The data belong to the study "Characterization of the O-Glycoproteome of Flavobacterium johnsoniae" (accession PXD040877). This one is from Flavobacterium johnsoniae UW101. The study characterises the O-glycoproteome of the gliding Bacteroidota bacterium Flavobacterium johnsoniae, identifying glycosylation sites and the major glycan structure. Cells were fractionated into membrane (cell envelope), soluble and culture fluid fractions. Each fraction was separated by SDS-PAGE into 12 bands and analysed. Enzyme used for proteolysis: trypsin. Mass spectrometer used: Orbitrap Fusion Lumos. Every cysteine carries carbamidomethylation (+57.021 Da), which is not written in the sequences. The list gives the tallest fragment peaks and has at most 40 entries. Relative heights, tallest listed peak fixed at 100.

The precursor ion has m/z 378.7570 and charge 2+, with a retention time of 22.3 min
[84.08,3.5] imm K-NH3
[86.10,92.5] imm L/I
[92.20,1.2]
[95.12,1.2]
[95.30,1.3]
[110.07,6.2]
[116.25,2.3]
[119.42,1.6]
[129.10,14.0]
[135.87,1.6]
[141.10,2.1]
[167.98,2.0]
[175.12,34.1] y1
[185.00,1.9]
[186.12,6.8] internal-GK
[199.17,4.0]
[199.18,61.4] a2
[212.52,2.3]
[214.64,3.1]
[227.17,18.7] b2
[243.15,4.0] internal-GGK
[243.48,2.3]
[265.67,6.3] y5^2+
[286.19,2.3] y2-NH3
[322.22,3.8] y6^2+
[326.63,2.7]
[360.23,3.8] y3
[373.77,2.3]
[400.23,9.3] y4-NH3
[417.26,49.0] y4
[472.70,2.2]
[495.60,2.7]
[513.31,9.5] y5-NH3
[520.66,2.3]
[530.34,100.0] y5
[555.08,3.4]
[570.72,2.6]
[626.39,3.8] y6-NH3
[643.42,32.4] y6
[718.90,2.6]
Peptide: ILLGGKR
Match confidence: secure, 99%
Precursor error: -3.1 ppm
Intensity explained: 87%
Backbone bonds with an ion: 5 of 6
Taxon: Flavobacterium johnsoniae
Neutral mass: 755.499 Da